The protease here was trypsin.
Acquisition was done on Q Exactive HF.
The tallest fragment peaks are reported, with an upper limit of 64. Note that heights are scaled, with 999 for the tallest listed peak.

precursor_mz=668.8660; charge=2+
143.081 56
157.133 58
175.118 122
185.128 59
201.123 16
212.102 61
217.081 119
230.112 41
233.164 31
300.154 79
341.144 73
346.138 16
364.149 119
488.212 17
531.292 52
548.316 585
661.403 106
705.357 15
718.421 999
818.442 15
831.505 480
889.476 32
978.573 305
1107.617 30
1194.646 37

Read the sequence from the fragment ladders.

The precursor is at m/z 668.8660, its charge is 2+, and its neutral mass is 1335.717 Da.

Stepping through the y ions from the C-terminus, beginning from water plus a proton (19.018):
y1 175.118: +156.100 = R
y? 548.316: +373.198 = residues left unassigned
y? 661.403: +113.087 = L/I
y? 718.421: +57.018 = G
y? 831.505: +113.084 = L/I
y? 978.573: +147.068 = F
y? 1107.617: +129.044 = E
y? 1194.646: +87.029 = S
How far from the last y ion to MH+? 142.08 = a gap consistent with A + A

Beginning at a proton (1.007), read the b ions from the N-terminus:
b2 143.081: +142.074 = a gap consistent with A + A
b3 230.112: +87.031 = S

Together the steps give <142.074>SEFLGL<373.198>R, with each open stretch written as its mass. Leu and Ile weigh the same, so both are written L.

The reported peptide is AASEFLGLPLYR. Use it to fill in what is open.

142.074 = AA (calculated 142.074)
373.198 = PLY (calculated 373.200)
The whole peptide comes to 1335.719 Da, against 1335.717 measured.

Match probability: 99%
Fragment assignments:
- b2, 143.081
- y1, 175.118
- b3-H2O, 212.102
- int. SE, 217.081
- b3, 230.112
- b4-H2O, 341.144
- int. SEF-H2O, 346.138
- int. SEF, 364.149
- b5-H2O, 488.212
- y4-NH3, 531.292
- y4, 548.316
- y5, 661.403
- y6, 718.421
- y7, 831.505
- y8, 978.573
- y9, 1107.617
- y10, 1194.646